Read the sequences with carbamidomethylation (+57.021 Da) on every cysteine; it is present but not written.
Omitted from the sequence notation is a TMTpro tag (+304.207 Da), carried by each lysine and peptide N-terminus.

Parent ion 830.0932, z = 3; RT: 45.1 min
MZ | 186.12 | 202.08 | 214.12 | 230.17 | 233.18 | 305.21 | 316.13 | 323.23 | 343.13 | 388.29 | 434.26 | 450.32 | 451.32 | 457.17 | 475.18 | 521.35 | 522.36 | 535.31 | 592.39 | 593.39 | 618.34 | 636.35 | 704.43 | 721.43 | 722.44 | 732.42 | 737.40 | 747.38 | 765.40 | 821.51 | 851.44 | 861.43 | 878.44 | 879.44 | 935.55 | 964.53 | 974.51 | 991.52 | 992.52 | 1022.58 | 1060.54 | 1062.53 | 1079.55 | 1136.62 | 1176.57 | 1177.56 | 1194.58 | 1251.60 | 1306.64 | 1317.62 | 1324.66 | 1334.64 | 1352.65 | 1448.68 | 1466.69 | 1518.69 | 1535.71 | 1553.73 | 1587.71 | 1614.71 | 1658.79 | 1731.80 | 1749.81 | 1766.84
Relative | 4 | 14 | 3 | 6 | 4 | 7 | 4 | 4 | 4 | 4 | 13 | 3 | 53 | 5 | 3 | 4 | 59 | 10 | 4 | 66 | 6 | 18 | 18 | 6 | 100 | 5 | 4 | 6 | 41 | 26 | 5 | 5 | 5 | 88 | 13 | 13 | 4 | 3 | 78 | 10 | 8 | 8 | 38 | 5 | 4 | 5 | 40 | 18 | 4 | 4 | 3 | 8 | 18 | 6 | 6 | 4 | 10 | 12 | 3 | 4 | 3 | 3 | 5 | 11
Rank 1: ETTENLSN[Deamidated]GTNSNVEAAK, 0.98
Molecular formula: C90[13C]14H172N24[15N]4O41; Theoretical neutral mass: 2487.2586 Da; Explained intensity: 90%; Bonds covered: 17 of 17; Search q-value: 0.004; Measured neutral mass: 2487.258 Da; Stretches of unproven order: none
Identified fragments: 722.44 [y4], 879.44 [b5], 992.52 [b6], 593.39 [y3], 522.36 [y2], 451.32 [y1], 765.40 [b4], 1194.58 [b8], 1079.55 [b7], 821.51 [y5], 1251.60 [b9], 636.35 [b3], 1352.65 [b10], 704.43 [y4-H2O], 202.08 [internal NS], 964.53 [a6], 434.26 [b1], 935.55 [y6], 1553.73 [b12], 1766.84 [b14], 1022.58 [y7], 1535.71 [b12-H2O], 535.31 [b2], 1334.64 [b10-H2O], 1062.53 [b7-NH3], 305.21 [whole tag], 747.38 [b4-H2O], 1466.69 [b11], 1448.68 [b11-H2O], 618.34 [b3-H2O], 1136.62 [y8], 851.44 [a5], 1177.56 [b8-NH3], 861.43 [b5-H2O], 1749.81 [b14-NH3], 974.51 [b6-H2O], 1176.57 [b8-H2O], 186.12 [internal NV-CO], 737.40 [a4], 316.13 [internal NSN], 1324.66 [a10], 214.12 [internal NV]

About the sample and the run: The biological material was derived from Rattus norvegicus. Digestion: trypsin. MS/MS acquired on Q Exactive HF.